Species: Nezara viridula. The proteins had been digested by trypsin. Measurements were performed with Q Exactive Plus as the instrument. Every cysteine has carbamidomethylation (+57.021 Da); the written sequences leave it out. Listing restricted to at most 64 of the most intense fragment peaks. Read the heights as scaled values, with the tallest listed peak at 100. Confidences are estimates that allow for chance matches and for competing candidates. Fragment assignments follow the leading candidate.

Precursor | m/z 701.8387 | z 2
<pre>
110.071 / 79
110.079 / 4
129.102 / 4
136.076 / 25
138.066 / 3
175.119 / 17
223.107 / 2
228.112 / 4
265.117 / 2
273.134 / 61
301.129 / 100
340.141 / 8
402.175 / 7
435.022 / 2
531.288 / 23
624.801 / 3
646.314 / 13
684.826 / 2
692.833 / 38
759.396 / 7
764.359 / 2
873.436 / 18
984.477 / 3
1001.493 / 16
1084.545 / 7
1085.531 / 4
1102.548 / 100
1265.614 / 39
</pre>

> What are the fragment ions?
175.119 = y1; 531.288 = y4; 646.314 = y5; 759.396 = y6; 873.436 = y7; 1001.493 = y8; 1102.548 = y9; 1265.614 = y10; 301.129 = b2; 402.175 = b3; 984.477 = y8-NH3; 1084.545 = y9-H2O; 1085.531 = y9-NH3; 624.801 = y10-NH3++; 273.134 = a2; 692.833 = precursor-H2O++; 265.117 = int YT; 110.071 = immonium H; 136.076 = immonium Y

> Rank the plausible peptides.
HYTQNIDNLER (secure)